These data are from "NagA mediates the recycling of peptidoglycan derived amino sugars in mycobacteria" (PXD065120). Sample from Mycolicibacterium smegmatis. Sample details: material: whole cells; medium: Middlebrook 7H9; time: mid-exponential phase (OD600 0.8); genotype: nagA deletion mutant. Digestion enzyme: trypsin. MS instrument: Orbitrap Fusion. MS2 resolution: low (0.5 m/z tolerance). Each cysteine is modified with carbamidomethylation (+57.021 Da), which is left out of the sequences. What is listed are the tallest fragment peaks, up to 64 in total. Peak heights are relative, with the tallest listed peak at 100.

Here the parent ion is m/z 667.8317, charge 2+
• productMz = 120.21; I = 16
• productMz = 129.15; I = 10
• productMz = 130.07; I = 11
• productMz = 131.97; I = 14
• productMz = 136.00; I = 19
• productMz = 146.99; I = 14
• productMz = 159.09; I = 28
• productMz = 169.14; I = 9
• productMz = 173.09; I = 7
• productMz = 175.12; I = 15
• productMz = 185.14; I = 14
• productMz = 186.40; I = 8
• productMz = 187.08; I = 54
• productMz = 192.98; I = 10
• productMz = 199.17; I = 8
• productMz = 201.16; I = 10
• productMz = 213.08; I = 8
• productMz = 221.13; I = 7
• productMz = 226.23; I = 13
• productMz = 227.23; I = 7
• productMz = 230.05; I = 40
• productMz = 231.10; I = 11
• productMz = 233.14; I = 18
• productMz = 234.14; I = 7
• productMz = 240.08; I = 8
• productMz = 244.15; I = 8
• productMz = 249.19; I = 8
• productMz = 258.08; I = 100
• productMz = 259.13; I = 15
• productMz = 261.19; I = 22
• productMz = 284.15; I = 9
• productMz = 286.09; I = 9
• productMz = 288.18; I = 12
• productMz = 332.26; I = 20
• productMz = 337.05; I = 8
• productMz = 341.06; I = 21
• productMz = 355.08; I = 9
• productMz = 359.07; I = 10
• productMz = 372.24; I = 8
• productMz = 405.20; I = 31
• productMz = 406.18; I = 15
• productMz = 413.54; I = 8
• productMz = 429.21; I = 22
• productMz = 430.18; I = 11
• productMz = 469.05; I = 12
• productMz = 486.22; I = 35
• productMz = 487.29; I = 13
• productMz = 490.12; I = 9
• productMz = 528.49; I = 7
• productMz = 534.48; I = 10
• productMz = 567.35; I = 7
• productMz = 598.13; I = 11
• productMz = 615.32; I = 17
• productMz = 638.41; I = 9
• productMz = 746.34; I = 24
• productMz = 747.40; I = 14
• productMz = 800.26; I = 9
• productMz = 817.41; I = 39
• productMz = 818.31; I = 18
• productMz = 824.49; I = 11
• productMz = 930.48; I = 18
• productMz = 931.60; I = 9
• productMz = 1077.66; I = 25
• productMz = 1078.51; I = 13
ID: AWFLAMEGPANK
Chance of being right: 0.99
PTMs: none | Elemental formula: C62H91N15O16S | Calculated mass: 1333.6489 Da | Precursor mass error: -0.0 ppm | Organism: Mycolicibacterium smegmatis | Precursor neutral mass: 1333.649 Da | Residues whose order the peaks leave open: A1-W2
Fragment assignments: Imm-F (120.21), y1-H2O+ (129.15), y1-NH3+ (130.07), y1+ (146.99), Imm-W (159.09), a2+ (230.05), b2-H2O+ (240.08), y2-NH3+ (244.15), b2+ (258.08), y2+ (261.19), y3+ (332.26), b3+ (405.20), y4+ (429.21), y5+ (486.22), y5+ iso1 (487.29), y6+ (615.32), y7+ (746.34), y7+ iso1 (747.40), y8+ (817.41), y8+ iso1 (818.31), y9+ (930.48), y9+ iso1 (931.60), y10+ (1077.66), y10+ iso1 (1078.51)